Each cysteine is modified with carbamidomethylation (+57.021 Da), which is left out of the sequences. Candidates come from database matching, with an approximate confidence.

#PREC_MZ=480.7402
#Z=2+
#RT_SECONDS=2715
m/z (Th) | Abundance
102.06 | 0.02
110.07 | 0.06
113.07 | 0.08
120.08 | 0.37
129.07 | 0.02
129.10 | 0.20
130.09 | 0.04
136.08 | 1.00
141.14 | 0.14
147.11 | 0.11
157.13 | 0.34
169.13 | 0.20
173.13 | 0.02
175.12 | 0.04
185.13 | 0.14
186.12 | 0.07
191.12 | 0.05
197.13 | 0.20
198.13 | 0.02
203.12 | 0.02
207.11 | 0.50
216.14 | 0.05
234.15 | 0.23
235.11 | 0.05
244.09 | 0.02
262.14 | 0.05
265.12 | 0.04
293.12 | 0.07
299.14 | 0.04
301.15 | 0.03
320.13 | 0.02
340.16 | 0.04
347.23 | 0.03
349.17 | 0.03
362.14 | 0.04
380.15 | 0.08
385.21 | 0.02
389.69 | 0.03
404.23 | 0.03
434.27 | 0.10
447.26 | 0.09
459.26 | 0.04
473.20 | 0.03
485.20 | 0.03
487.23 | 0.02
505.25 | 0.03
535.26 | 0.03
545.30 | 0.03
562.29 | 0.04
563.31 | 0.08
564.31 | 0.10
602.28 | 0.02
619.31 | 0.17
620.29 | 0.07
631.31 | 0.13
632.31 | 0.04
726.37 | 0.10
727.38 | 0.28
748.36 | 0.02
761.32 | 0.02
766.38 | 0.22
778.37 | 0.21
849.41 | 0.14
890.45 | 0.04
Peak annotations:
ion	m/z
E immonium	102.06
y1-H2O	129.10
y1-NH3	130.09
Y immonium	136.08
y1	147.11
a2	207.11
y2-H2O	216.14
y2	234.15
b2	235.11
y3	347.23
int YES-H2O	362.14
int YES	380.15
y4	434.27
y5-H2O	545.30
y5	563.31
y6	726.37
Peptide: AYYESLSK
Posterior probability: 99%
Modified residues: none
Elemental formula: C44H65N9O15
Monoisotopic mass: 959.4600 Da
Matched intensity: 40%
Cleavages seen: 6 of 7
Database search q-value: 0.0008

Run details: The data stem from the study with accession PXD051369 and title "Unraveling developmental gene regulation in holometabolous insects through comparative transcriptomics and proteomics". The biological source of the sample is Bombyx mori. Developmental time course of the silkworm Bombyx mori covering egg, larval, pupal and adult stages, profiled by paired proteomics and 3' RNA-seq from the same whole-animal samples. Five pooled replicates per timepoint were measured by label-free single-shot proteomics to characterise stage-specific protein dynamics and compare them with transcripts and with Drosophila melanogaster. The sample: material: whole animal; time: egg, freshly laid (white); stage: egg. Protein cleavage by trypsin. MS/MS on Orbitrap Exploris 480, fragmentation by HCD.